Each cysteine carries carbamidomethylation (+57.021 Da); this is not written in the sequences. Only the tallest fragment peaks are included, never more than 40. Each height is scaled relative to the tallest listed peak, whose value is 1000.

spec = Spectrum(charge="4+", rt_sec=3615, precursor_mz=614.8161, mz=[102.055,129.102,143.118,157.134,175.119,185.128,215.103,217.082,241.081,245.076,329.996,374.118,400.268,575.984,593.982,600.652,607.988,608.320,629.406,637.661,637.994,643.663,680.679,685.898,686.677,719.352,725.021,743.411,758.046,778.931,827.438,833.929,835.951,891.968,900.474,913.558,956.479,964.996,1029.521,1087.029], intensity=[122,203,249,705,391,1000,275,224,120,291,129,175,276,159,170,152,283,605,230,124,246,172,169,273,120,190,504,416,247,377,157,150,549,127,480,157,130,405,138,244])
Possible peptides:
#1 LAVDEEENADNNTKANVTKPKR (confidence 0.99)
Mods: none | Elemental formula: C101H170N32O39 | Theoretical neutral mass: 2455.2303 Da | Backbone bonds with an ion: 13 of 21 | Species: Homo sapiens | Neutral mass: 2455.235 Da | Order not fixed by the main ion series: L1-A2, N11-K14, A15-V17, T18-K19, P20-K21
Peak identities:
- 102.06: Imm-E
- 157.13: a2+
- 175.12: y1+
- 185.13: b2+
- 215.10: internal-VD
- 217.08: internal-DE-CO
- 245.08: internal-DE
- 374.12: internal-DEE
- 400.27: y3+
- 600.65: y16+++
- 629.41: y5+
- 643.66: y17+++
- 685.90: y12++
- 686.68: y18+++
- 725.02: y19+++
- 743.41: y13++
- 758.05: y20+++
- 778.93: y14++
- 827.44: y15-NH3++
- 835.95: y15++
- 891.97: y16-NH3++
- 900.47: y16++
- 913.56: y8+
- 956.48: y17-NH3++
- 965.00: y17++
- 1029.52: y18++
- 1087.03: y19++

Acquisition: The sample was prepared from Homo sapiens. Sample conditions: strain: HCC1143; material: cells; extract: HLA class I bound peptides (immunoprecipitation); method: Q Exactive. Tandem mass spectra were obtained by HCD.